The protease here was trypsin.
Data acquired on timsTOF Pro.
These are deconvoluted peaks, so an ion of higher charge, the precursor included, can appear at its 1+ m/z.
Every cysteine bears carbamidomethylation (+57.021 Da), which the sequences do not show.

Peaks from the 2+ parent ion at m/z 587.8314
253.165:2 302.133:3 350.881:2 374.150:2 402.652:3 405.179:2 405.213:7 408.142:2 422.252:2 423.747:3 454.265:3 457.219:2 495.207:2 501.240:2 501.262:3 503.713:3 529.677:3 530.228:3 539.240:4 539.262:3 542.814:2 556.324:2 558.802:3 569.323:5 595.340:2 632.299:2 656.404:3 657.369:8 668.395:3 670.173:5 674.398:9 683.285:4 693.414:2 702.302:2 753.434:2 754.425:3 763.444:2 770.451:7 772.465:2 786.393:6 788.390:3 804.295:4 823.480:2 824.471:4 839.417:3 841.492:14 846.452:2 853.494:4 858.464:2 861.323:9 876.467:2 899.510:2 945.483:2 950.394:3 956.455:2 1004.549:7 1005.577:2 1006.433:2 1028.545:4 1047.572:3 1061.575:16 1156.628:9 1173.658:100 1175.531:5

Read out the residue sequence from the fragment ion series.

The 2+ precursor ion, m/z 587.8314, has neutral mass 1173.648 Da.

y ions: C-terminus first, starting mass water plus a proton (19.018):
y? 501.262: +482.244 = a gap that this step does not resolve
y? 657.369: +156.107 = R
y? 770.451: +113.082 = L/I
y? 841.492: +71.041 = A
y? 1004.549: +163.057 = Y
y? 1061.575: +57.026 = G
MH+ minus the last y ion: 113.08 = L/I

In the b series, reading runs from the N-terminus and begins at a proton (1.007):
b? 405.213: +404.206 = a gap that this step does not resolve
b? 674.398: +269.185 = a gap consistent with L/I + R
b? 899.510: +225.112 = a gap consistent with P + Q
b? 1028.545: +129.035 = E
From: last b ion; to: whole peptide (MH+ - H2O); difference: 128.10 = K

Partial sequence: LGYALR{225.112}EK. Each L may be isoleucine.

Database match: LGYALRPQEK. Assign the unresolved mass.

225.112: PQ, 225.111 by calculation
Total: 1173.651 Da calculated, 1173.648 Da from the precursor.

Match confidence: confident, 99%
Ion assignments: 405.21 [b4] | 501.26 [y4] | 657.37 [y5] | 674.40 [b6] | 753.43 [b7-H2O] | 754.43 [b7-NH3] | 770.45 [y6] | 823.48 [y7-H2O] | 824.47 [y7-NH3] | 841.49 [y7] | 899.51 [b8] | 1004.55 [y8] | 1028.55 [b9] | 1061.58 [y9]